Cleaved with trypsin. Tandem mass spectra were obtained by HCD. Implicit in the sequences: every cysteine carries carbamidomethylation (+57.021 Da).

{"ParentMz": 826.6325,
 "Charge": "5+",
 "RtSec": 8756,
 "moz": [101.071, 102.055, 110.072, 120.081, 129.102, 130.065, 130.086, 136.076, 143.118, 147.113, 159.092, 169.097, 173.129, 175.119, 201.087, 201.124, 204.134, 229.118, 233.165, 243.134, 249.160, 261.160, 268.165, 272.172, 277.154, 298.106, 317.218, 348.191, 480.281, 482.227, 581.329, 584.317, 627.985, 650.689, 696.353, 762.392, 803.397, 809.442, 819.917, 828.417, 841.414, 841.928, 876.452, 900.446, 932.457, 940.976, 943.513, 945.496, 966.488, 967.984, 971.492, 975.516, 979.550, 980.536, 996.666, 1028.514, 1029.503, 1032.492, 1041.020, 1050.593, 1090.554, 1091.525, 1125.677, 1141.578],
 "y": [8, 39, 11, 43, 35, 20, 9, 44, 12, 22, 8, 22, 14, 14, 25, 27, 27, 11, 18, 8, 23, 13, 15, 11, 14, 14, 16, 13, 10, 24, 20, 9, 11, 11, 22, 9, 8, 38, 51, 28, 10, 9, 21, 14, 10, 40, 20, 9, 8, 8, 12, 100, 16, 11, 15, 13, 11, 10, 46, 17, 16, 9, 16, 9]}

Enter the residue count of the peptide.
38 residues.

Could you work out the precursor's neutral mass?
It is 4128.126 Da, since (m/z − 1.00728) × 5 gives that value.

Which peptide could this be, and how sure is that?
  LYAVHQEGNKNVGLDIEAEVPAVKDM[Oxidation]LEAGILDTYLGK [almost certain]

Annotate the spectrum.
Q immonium = 101.07; E immonium = 102.06; H immonium = 110.07; y1-H2O+ = 129.10; y1-NH3+ = 130.09; Y immonium = 136.08; y1+ = 147.11; int(PA) = 169.10; int(EA) = 201.09; int(LD-CO) = 201.12; y2+ = 204.13; int(LD) = 229.12; int(IE) = 243.13; a2+ = 249.16; int(VPA) = 268.17; b2+ = 277.15; y3+ = 317.22; b3+ = 348.19; y4+ = 480.28; y5+ = 581.33; b5+ = 584.32; y18+++ = 650.69; y6+ = 696.35; b14++ = 762.39; y7+ = 809.44; b15++ = 819.92; b7+ = 841.41; y15++ = 841.93; b16++ = 876.45; b17-NH3++ = 932.46; b17++ = 940.98; y18-CH4SO++ = 943.51; b18-NH3++ = 967.98; y18++ = 975.52; y9+ = 979.55; b19-NH3++ = 1032.49; b19++ = 1041.02; y10+ = 1050.59; b20++ = 1090.55

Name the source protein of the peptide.
T-complex protein 1 subunit theta (CCT8, P50990), residues 467 to 504.

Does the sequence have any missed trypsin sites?
Missed sites: 2, after K10 and K24.

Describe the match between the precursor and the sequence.
The m/z calculates to 826.6291, so the error is +4.2 ppm.

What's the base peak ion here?
Identity of m/z 975.516: y18++ - the last 18 residues (PAVKDMLEAGILDTYLGK), charge 2+.